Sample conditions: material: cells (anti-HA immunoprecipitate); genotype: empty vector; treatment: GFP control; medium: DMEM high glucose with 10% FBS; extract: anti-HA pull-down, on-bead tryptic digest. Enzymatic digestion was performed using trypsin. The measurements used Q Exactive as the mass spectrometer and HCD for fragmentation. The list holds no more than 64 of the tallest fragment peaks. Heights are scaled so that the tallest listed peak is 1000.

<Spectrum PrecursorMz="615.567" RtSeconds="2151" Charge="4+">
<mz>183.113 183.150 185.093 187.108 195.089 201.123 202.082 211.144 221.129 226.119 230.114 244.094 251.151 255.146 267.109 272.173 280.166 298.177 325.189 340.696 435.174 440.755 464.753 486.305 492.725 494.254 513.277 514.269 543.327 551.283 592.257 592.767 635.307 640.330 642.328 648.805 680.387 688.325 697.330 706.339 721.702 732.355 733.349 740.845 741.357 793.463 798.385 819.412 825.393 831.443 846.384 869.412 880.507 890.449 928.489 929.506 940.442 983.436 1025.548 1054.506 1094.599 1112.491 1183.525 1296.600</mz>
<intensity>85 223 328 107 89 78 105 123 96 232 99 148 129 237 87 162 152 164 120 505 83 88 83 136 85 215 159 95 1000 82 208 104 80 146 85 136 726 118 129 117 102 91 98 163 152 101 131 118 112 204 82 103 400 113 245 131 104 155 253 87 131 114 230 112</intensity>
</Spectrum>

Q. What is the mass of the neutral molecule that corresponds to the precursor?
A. 2458.239 Da. Working: subtract the proton mass 1.00728 from the m/z, then multiply by 4.

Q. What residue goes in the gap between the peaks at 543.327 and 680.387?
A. Taking the difference yields 137.060, in agreement with histidine (H), residue mass 137.059.

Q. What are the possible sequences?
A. SPLAEHRPDAYQDVSIHGTLPR (near certain)

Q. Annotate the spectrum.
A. int. SI-H2O = 183.11 | int. PL-CO = 183.15 | b(2)+ = 185.09 | int. VS = 187.11 | int. HG = 195.09 | int. SI = 201.12 | int. PL = 211.14 | int. QD = 244.09 | int. IH = 251.15 | y(2)-NH3+ = 255.15 | int. EH = 267.11 | y(2)+ = 272.17 | b(3)-H2O+ = 280.17 | b(3)+ = 298.18 | y(6)++ = 340.70 | y(8)++ = 440.76 | y(4)+ = 486.31 | y(5)+ = 543.33 | y(6)+ = 680.39 | b(13)++ = 740.85 | y(7)+ = 793.46 | y(8)+ = 880.51 | y(10)+ = 1094.60

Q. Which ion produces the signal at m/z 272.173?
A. The peak at m/z 272.173 comes from y(2)+, that is, the last 2 residues (PR), charge 1+.

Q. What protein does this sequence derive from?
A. Breast cancer anti-estrogen resistance protein 3 (BCAR3, O75815), residues 32 to 53.